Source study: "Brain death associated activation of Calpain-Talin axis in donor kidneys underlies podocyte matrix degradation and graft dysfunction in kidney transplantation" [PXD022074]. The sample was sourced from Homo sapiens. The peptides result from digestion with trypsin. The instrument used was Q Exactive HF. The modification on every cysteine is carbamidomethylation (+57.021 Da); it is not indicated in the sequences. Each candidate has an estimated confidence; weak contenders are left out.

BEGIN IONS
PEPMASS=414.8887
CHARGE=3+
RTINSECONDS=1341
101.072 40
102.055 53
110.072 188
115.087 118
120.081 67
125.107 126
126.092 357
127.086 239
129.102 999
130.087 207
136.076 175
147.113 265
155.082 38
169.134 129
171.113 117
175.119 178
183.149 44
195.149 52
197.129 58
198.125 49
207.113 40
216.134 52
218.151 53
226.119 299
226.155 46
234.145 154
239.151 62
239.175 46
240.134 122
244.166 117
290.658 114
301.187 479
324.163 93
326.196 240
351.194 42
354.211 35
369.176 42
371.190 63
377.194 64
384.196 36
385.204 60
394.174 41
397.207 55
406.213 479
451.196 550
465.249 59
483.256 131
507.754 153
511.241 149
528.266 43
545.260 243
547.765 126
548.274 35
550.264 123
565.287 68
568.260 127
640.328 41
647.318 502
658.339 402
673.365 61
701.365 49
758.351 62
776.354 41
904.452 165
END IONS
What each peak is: 147.113: y(1) +K | 234.145: y(2) +S | 394.174: y(3) +C | 451.196: y(4) +G | 550.264: y(5) +V | 647.318: y(6) +P | 324.163: y(6)(2+) | 776.354: y(7) +E | 904.452: y(8) +K | 565.287: y(10)(2+) +PQ | 377.194: y(10)(3+) | 129.102: y(1)-18 | 130.087: y(1)-17 | 216.134: y(2)-18 | 758.351: y(7)-18 | 507.754: y(9)-18(2+) | 183.149: a(2) | 354.211: internal PQK | 483.256: internal PQKE | 101.072: Q immonium | 102.055: E immonium
ID: LPQKEPVGCSK
How sure: 99%
Modified residues: only the fixed ones
Theoretical neutral mass: 1241.6438 Da
Mass error: +0.4 ppm
Cleavages seen: 9 of 10
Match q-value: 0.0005
Species: Homo sapiens
Order not fixed by the main ion series: P2-Q3